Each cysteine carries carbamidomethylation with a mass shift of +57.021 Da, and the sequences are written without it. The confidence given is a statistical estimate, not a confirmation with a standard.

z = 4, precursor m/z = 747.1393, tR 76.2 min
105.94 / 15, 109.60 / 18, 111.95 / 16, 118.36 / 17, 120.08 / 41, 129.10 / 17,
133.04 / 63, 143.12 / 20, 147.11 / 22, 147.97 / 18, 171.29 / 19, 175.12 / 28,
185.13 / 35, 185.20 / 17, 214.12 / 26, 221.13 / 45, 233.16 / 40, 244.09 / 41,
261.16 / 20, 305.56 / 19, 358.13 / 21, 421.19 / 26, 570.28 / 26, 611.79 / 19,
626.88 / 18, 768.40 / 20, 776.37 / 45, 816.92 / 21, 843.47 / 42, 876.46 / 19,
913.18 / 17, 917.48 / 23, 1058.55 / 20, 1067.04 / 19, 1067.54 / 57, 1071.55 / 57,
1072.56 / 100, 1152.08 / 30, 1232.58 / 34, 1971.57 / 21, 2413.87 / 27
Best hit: VNDQLIAVNGESLLGKTNQDAMETLRR (prob. 0.90)
Error: -2.3 ppm | Explained intensity: 16% | Source protein: Partitioning defective 3 homolog (PARD3, Q8TEW0) | Protein positions: 638-664 | Precursor neutral mass: 2984.528 Da | Order not shown by the fragments: V1-N2, D3-L5, A7-V8, N9-L13, L14-D20, A21-R26
Ions assigned:
105.94 / 15 (unknown), 109.60 / 18 (unknown), 111.95 / 16 (unknown), 118.36 / 17 (unknown), 120.08 / 41 (unknown), 129.10 / 17 (unknown),
133.04 / 63 (unknown), 143.12 / 20 (unknown), 147.11 / 22 (unknown), 147.97 / 18 (unknown), 171.29 / 19 (unknown), 175.12 / 28 (y1),
185.13 / 35 (unknown), 185.20 / 17 (unknown), 214.12 / 26 (b2), 221.13 / 45 (unknown), 233.16 / 40 (unknown), 244.09 / 41 (unknown),
261.16 / 20 (unknown), 305.56 / 19 (unknown), 358.13 / 21 (unknown), 421.19 / 26 (unknown), 570.28 / 26 (b5), 611.79 / 19 (unknown),
626.88 / 18 (unknown), 768.40 / 20 (y21+++), 776.37 / 45 (unknown), 816.92 / 21 (y14++), 843.47 / 42 (unknown), 876.46 / 19 (y7),
913.18 / 17 (unknown), 917.48 / 23 (unknown), 1058.55 / 20 (unknown), 1067.04 / 19 (y19++), 1067.54 / 57 (unknown), 1071.55 / 57 (unknown),
1072.56 / 100 (unknown), 1152.08 / 30 (y21++), 1232.58 / 34 (unknown), 1971.57 / 21 (unknown), 2413.87 / 27 (unknown)

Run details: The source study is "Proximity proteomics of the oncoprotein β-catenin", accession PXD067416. The analysed material came from Homo sapiens. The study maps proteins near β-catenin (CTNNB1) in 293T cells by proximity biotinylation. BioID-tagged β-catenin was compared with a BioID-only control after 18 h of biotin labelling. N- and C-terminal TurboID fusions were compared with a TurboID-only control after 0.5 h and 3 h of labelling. Experimental condition: strain: HEK293T; material: cells, streptavidin pull-down of biotinylated proteins; treatment: biotin; dose: 500 µM biotin; time: 0.5 h biotin labelling; medium: DMEM with 10% fetal bovine serum. Digested with trypsin. The instrument in this experiment was LTQ Orbitrap Velos; ions were fragmented by HCD.